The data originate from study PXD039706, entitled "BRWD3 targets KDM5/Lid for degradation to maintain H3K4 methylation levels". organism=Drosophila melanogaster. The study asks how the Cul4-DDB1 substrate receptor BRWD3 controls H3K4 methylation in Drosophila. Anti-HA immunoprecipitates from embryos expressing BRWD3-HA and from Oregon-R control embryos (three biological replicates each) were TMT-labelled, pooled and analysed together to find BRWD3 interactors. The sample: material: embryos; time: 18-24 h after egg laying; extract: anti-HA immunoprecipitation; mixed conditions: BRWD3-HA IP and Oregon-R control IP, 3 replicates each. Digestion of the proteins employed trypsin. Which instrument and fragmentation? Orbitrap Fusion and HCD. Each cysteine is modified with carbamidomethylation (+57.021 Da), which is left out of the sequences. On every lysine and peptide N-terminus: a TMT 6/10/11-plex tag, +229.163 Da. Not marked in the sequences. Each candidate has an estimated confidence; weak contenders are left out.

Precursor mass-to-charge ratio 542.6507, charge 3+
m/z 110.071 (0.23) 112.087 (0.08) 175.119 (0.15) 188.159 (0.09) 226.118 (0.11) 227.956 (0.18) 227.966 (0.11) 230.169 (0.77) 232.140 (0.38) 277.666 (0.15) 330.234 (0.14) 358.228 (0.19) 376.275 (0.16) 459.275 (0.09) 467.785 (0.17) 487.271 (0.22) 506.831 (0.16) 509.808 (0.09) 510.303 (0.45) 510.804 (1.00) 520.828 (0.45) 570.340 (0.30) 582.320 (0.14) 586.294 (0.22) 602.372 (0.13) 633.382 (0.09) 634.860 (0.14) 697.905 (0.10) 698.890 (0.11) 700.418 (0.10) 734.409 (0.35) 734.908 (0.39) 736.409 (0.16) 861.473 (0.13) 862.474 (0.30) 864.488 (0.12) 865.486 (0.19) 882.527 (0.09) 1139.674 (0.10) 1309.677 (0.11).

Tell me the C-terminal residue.
Arginine, i.e. R.

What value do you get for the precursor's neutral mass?
1624.930 Da, calculated as (m/z − 1.00728) × 3.

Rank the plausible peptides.
1. QEPVKPQEGR | 0.99

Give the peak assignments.
m/z 230.169: whole tag
m/z 520.828: b5^2
m/z 232.140: y2
m/z 570.340: y8^2
m/z 487.271: b2
m/z 586.294: y5
m/z 358.228: b1
m/z 175.119: y1
m/z 634.860: y9^2
m/z 330.234: a1
m/z 1139.674: y8
m/z 697.905: b8^2
m/z 633.382: b7^2
m/z 459.275: a2
m/z 112.087: imm. R-17

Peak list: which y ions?
y1, y2, y5, y8 and y9.

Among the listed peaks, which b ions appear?
b1, b2, b5, b7 and b8.